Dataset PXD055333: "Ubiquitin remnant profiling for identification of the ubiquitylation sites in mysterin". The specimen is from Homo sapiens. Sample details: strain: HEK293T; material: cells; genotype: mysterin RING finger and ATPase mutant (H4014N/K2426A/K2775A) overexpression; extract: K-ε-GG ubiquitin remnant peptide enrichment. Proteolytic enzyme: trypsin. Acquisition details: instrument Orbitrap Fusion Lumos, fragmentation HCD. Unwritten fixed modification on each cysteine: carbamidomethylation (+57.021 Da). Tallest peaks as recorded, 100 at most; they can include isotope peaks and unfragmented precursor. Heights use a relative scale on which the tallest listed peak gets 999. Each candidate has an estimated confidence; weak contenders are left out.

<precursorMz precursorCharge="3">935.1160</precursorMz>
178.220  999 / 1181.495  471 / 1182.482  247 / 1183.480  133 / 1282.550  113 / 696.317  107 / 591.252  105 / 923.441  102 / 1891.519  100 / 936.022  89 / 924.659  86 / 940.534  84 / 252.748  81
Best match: DSHITNLK[GG]GLNLTTPGESDGFCANK, probability 0.60
Labelled peaks: 591.252 y11++; 696.317 y6; 1181.495 y11; 1282.550 y12